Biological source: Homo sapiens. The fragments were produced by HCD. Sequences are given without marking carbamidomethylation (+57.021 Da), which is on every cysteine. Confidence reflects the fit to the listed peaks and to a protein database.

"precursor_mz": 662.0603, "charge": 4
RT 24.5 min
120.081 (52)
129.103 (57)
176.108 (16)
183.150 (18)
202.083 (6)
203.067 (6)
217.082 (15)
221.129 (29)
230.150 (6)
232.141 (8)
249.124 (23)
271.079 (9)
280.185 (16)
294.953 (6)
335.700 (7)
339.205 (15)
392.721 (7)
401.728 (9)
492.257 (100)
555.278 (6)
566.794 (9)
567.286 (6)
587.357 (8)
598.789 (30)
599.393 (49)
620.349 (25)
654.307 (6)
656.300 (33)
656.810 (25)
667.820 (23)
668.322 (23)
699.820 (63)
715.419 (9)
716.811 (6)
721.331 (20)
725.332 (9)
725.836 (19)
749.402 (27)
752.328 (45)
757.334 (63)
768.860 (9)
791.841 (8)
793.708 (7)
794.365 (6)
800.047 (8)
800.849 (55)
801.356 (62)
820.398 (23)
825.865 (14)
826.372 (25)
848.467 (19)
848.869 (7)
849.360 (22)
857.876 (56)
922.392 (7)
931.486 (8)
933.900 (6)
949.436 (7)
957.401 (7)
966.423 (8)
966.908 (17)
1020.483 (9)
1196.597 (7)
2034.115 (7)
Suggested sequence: FTKPIQSENSDSDSNM[+15.9949]VEKPYGR (high)
Modified residues: oxidation on M16; Chemical formula: C111H173N31O42S; Theoretical neutral mass: 2644.2075 Da; Error: +1.7 ppm; Share of listed intensity explained: 69%; Organism: Homo sapiens
Marked peaks:
immonium F: 120.081
internal-NS: 202.083
internal-SD: 203.067
internal-SE: 217.082
a2: 221.129
internal-TK: 230.150
y2: 232.141
b2: 249.124
internal-PIQ: 339.205
b7-H2O^2: 392.721
b7^2: 401.728
y4: 492.257
y9^2: 555.278
b10^2: 566.794
b5: 587.357
y10^2: 598.789
y5: 620.349
y11^2: 656.300
b12^2: 667.820
b12^2 isotope: 668.322
y12^2: 699.820
b6: 715.419
b13-NH3^2: 716.811
b13^2: 725.332
y6: 749.402
y13^2: 757.334
y14-H2O^2: 791.841
y14^2: 800.849
y14^2 isotope: 801.356
b15^2: 825.865
b15^2 isotope: 826.372
y7: 848.467
y15-H2O^2: 848.869
y15-NH3^2: 849.360
y15^2: 857.876
y16^2: 922.392
b8: 931.486
y17-NH3^2: 957.401
y10: 1196.597